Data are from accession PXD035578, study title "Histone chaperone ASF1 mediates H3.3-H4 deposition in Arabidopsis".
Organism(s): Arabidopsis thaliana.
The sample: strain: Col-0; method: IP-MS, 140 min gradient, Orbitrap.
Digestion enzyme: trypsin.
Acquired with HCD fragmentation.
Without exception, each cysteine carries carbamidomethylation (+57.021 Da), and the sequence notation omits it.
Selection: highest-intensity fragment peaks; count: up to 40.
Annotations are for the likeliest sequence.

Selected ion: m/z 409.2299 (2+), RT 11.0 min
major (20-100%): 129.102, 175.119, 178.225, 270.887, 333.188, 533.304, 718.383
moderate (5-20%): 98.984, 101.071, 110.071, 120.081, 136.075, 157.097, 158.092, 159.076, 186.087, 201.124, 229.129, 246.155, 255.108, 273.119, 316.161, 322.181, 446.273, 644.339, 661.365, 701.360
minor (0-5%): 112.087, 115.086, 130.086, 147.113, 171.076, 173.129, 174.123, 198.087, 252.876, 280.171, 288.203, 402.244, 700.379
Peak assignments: y1 +R at 175.12; y2 +A at 246.16; y3 +S at 333.19; y4 +I at 446.27; y5 +S at 533.30; y6 +Q at 661.37; y7 +G at 718.38; b2 +VG at 157.10; y1-NH3 at 158.09; y2-NH3 at 229.13; y3-NH3 at 316.16; y6-NH3 at 644.34; y6-H2O++ at 322.18; y7-H2O at 700.38; y7-NH3 at 701.36; a2 at 129.10; int. SA at 159.08; int. SI-CO at 173.13; int. GQ at 186.09; int. SI at 201.12; int. GQS-H2O at 255.11; int. GQS at 273.12; immonium Q at 101.07; immonium R-NH3 at 112.09
Peptide candidates: {"VGQSISAR": "very strong, 99%"}
PTMs: none; Formula: C33H60N12O12; Calculated monoisotopic mass: 816.4454 Da; Precursor error: -0.1 ppm; Explained intensity: 63%; Backbone bonds with an ion: 7 of 7; Measured neutral mass: 816.445 Da